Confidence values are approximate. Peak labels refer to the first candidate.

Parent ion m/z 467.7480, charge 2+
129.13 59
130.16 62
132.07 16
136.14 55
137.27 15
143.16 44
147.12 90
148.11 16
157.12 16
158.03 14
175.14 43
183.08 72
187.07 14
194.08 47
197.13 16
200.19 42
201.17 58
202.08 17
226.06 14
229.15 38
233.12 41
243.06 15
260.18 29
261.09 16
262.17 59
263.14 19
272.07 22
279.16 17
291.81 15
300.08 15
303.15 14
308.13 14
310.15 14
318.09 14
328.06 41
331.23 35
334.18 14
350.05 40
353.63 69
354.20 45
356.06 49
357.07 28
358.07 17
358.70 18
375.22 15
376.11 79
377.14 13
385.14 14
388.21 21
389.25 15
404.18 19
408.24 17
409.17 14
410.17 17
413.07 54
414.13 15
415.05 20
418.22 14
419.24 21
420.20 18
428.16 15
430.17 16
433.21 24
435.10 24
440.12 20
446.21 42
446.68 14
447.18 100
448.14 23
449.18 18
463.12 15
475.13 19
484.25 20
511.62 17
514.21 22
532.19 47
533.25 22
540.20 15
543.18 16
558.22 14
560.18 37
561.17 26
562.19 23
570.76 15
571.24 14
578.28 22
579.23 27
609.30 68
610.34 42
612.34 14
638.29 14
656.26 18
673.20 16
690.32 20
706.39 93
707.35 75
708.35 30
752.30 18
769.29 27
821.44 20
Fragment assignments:
* 147.12 = y1 +K
* 260.18 = y2 +L
* 331.23 = y3 +A
* 446.21 = y4 +D
* 609.30 = y5 +Y
* 706.39 = y6 +P
* 353.63 = y6++
* 821.44 = y7 +D
* 229.15 = b2 +LD
* 129.13 = y1-H2O
* 308.13 = b3-H2O
* 201.17 = a2
* 136.14 = Y immonium
Candidate peptides:
1) LDPYDALK | 99%
Theoretical neutral mass: 933.4807 Da
Intensity explained: 23%
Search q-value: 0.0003
Precursor neutral mass: 933.481 Da
Order taken from the database: none

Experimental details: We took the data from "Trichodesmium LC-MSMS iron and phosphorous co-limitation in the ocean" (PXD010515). Taxon: Trichodesmium erythraeum IMS101. Conditions of this sample: strain: IMS101. The proteins had been digested by trypsin. Acquired on Orbitrap Fusion. Expect fragment mass errors of up to 0.5 m/z.